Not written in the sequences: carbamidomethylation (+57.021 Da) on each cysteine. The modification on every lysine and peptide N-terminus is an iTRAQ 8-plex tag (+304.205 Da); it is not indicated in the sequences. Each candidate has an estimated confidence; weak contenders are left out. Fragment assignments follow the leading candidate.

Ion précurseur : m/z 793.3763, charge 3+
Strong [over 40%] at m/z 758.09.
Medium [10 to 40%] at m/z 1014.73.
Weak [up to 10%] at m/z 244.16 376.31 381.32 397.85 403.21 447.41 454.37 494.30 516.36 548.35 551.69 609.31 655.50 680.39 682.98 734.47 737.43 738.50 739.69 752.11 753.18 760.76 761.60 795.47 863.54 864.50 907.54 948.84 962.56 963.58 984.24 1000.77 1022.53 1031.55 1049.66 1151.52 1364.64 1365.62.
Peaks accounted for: 1014.73 y9, 758.09 y14^2, 376.31 b1 +A, 548.35 b3 +AT, 734.47 b5 +GE, 863.54 b6 +E, 962.56 b7 +V, 1049.66 b8 +S, 1364.64 b11 +AED, 739.69 b12^2 +L, 1022.53 b18^2, 864.50 b6+i, 963.58 b7+i, 1365.62 b11+i
Match: AATGEEVSAEDLGGADLH(ox)CR
Confidence in the match: 80%
Not ruled out: nothing close

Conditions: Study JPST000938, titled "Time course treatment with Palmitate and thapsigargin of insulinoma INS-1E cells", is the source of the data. This sample is of Rattus rattus origin. Sample details: material: INS-1E insulinoma cells; strain: INS-1E. The peptides result from digestion with trypsin. Recorded with CID fragmentation (instrument: LTQ Orbitrap Velos). Fragment m/z values are accurate only to about 0.5.